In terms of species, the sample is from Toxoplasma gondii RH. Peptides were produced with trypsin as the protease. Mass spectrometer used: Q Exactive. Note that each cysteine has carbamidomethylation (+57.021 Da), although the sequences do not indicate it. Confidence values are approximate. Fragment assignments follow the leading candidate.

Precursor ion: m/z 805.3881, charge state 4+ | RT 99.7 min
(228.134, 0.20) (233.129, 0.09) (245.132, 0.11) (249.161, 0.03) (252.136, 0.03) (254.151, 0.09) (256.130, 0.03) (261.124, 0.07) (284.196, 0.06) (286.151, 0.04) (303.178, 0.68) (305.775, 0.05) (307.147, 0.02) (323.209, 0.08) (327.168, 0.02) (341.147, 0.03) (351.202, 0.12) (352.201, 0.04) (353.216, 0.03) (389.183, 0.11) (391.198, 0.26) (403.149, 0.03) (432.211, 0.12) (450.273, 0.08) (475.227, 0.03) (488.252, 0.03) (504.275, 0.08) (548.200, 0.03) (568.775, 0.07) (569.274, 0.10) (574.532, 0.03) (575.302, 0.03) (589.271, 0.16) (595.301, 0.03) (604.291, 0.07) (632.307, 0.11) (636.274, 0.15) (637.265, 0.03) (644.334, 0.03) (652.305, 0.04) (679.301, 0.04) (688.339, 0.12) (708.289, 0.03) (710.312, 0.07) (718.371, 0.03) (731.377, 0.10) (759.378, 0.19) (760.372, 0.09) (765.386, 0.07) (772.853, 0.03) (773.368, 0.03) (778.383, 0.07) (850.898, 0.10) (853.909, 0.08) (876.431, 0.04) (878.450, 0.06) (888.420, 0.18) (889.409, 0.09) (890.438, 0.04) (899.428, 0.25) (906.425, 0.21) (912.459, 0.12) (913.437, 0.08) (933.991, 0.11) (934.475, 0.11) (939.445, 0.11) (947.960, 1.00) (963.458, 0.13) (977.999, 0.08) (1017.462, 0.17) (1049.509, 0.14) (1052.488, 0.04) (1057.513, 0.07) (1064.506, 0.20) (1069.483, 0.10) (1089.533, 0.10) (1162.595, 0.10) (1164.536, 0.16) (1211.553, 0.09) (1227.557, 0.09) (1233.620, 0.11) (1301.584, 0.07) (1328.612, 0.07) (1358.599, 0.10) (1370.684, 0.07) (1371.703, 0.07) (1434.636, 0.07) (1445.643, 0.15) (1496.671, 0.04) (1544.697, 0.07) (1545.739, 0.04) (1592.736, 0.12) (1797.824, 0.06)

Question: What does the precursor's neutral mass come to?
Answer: 3217.523 Da, the result of (m/z minus 1.00728) times 4.

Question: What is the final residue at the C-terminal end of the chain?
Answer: R, arginine.

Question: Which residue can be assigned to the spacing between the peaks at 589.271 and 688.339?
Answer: For a gap of 99.068, the match is valine (V), with residue mass 99.068.

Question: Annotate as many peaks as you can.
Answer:
m/z 303.178: y2 +QR
m/z 475.227: y4 +GD
m/z 589.271: y5 +N
m/z 688.339: y6 +V
m/z 759.378: y7 +A
m/z 888.420: y8 +E
m/z 1017.462: y9 +E
m/z 1164.536: y10 +F
m/z 1301.584: y11 +H
m/z 1358.599: y12 +G
m/z 1445.643: y13 +S
m/z 1544.697: y14 +V
m/z 772.853: y14^2+
m/z 850.898: y16^2+ +GV
m/z 1797.824: y17 +P
m/z 899.428: y17^2+
m/z 947.960: y18^2+ +P
m/z 632.307: y18^3+
m/z 228.134: b2 +NL
m/z 391.198: b3 +Y
m/z 504.275: b4 +L
m/z 906.425: b8
m/z 1069.483: b9 +Y
m/z 1211.553: b11 +AA
m/z 286.151: y2-NH3
m/z 890.438: y17-H2O^2+
m/z 939.445: y18-NH3^2+
m/z 644.334: b6-H2O
m/z 773.368: b7-H2O
m/z 889.409: b8-NH3
m/z 252.136: int. PPG
m/z 254.151: int. PGV
m/z 351.202: int. PPGV
m/z 353.216: int. AALP
m/z 403.149: int. SAED
m/z 450.273: int. PPGVV

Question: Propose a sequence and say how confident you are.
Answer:
1. NLYLSAEDYAALPPGVVSGHFEEAVNGDQR, probability 0.99

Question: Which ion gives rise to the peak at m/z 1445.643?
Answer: The peak at m/z 1445.643 is the ion y13, which here means the last 13 residues (SGHFEEAVNGDQR), charge 1+.

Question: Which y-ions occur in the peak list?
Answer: y2, y4, y5, y6, y7, y8, y9, y10, y11, y12, y13, y14, y16, y17 and y18.

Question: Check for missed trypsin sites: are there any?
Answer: The peptide contains none.